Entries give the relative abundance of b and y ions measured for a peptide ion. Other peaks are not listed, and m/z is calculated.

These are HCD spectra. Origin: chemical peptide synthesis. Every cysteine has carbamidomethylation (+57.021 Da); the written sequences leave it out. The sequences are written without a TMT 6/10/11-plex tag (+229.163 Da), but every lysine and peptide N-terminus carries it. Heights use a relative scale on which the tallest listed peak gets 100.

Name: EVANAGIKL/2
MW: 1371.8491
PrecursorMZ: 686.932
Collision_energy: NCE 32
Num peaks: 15
359.213 52 b1+
458.281 39 b2+
489.360 35 y2+
529.318 29 b3+
602.444 8 y3+
621.385 100 b8++
643.361 29 b4+
659.465 34 y4+
714.398 25 b5+
730.502 24 y5+
771.420 15 b6+
844.545 27 y6+
884.504 23 b7+
915.582 45 y7+
1014.651 32 y8+

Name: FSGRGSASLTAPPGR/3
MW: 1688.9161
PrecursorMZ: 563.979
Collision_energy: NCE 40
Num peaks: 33
175.119 82 y1+
213.627 17 y4++
232.140 7 y2+
329.193 28 y3+
339.200 17 b4++
367.711 5 b5++
377.239 12 b1+
411.227 7 b6++
426.246 100 y4+
446.746 5 b7++
464.271 8 b2+
490.262 37 b8++
497.283 48 y5+
521.292 12 b3+
546.804 30 b9++
597.327 82 b10++
598.331 70 y6+
613.834 3 y13++
632.846 65 b11++
657.350 13 y14++
677.393 2 b4+
681.372 5 b12++
711.415 20 y7+
758.409 15 b14++
798.447 25 y8+
821.447 3 b6+
869.484 13 y9+
956.516 7 y10+
979.516 5 b8+
1013.537 25 y11+
1092.600 3 b9+
1193.648 7 b10+
1264.685 5 b11+

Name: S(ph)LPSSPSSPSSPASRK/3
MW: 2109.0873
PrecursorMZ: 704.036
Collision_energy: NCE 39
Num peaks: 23
266.692 2 y2++
376.276 26 y1+
394.253 14 y5++
397.169 41 b1+
437.769 6 y6++
481.285 2 y7++
510.253 5 b2+
529.811 41 y8++
573.327 17 y9++
616.843 6 y10++
665.370 100 y11++
708.886 25 y12++
752.402 13 y13++
781.369 4 b5+
787.499 17 y5+
800.928 84 y14++
857.470 17 y15++
874.531 7 y6+
961.563 6 y7+
1058.616 20 y8+
1145.648 5 y9+
1232.680 6 y10+
1329.732 8 y11+

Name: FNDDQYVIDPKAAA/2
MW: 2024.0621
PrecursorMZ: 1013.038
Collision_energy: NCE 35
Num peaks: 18
377.239 8 b1+
491.282 4 b2+
589.387 4 y4+
606.308 16 b3+
686.440 100 y5+
721.335 29 b4+
801.467 7 y6+
849.394 12 b5+
897.477 5 b11++
914.551 4 y7+
932.996 3 b12++
968.514 2 b13++
1111.526 13 b7+
1176.683 1 y9+
1224.610 6 b8+
1304.741 1 y10+
1339.637 29 b9+
1419.768 1 y11+

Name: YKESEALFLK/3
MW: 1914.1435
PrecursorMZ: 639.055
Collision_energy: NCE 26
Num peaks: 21
375.749 6 b2++
376.276 29 y1+
393.234 4 b1+
440.271 22 b3++
483.787 12 b4++
489.360 39 y2+
548.308 50 b5++
583.337 5 y8++
583.827 65 b6++
636.428 48 y3+
640.369 100 b7++
713.903 58 b8++
749.512 20 y4+
761.966 6 y9++
770.445 28 b9++
820.549 23 y5+
949.592 2 y6+
1036.624 11 y7+
1095.609 3 b5+
1166.646 5 b6+
1279.730 4 b7+

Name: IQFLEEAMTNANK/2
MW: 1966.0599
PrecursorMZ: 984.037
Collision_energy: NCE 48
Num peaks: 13
343.254 94 b1+
376.276 26 y1+
471.313 100 b2+
490.319 13 y2+
561.356 8 y3+
618.381 36 b3+
675.399 4 y4+
731.465 16 b4+
776.446 3 y5+
860.508 17 b5+
907.487 1 y6+
989.551 12 b6+
1060.588 4 b7+

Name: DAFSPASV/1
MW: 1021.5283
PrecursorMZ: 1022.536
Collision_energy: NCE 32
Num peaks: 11
205.118 3 y2+
276.155 1 y3+
345.197 40 b1+
373.208 14 y4+
416.234 59 b2+
460.240 5 y5+
563.303 89 b3+
650.335 100 b4+
747.387 4 b5+
818.425 16 b6+
905.457 10 b7+

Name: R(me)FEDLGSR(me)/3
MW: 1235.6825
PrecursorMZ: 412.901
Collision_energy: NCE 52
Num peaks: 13
189.135 100 y1+
200.647 16 b1++
274.181 3 b2++
276.167 12 y2+
333.188 50 y3+
338.703 18 b3++
396.216 24 b4++
446.272 33 y4+
561.299 7 y5+
676.398 1 b3+
690.342 2 y6+
791.425 1 b4+
837.410 2 y7+

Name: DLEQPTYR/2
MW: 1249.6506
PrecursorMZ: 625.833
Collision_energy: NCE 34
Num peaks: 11
175.119 57 y1+
345.197 57 b1+
458.281 14 b2+
536.283 21 y4+
587.324 71 b3+
664.341 36 y5+
715.382 100 b4+
793.384 14 y6+
906.468 64 y7+
913.483 29 b6+
1076.546 14 b7+